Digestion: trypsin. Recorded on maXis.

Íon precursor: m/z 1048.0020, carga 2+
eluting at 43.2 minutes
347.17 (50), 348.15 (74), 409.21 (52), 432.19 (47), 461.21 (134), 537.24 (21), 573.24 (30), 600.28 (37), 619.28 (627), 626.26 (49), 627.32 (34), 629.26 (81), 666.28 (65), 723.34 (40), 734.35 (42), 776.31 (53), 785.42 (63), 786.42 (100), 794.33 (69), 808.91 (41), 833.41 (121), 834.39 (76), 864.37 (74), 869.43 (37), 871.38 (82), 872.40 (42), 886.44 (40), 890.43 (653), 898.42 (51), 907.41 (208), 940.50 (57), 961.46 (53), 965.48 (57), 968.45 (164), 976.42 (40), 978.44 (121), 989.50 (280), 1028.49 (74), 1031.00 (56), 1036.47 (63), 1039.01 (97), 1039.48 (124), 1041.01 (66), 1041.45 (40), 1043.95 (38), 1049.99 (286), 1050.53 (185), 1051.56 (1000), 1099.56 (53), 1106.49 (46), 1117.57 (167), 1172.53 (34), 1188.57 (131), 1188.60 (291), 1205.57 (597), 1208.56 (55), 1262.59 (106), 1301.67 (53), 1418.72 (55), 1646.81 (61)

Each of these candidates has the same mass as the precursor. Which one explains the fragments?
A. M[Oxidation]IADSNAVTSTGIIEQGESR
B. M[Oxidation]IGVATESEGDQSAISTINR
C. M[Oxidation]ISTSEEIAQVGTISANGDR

M[Oxidation]ISTSEEIAQVGTISANGDR (C).

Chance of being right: 0.99
Annotation: y3+ at 347.17 | y4+ at 461.21 | y6+ at 619.28 | y8+ at 833.41 | y9+ at 890.43 | y10+ at 989.50 | y11+ at 1117.57 | y12+ at 1188.60 | y13+ at 1301.67 | y16+ at 1646.81 | b3+ at 348.15 | b7+ at 794.33 | b8+ at 907.41 | b9+ at 978.44 | b10+ at 1106.49 | b11+ at 1205.57 | b12+ at 1262.59 | y11-H2O+ at 1099.56 | y19-H2O++ at 965.48 | b7-H2O+ at 776.31 | p-H2O++ at 1039.01 | p-NH3++ at 1039.48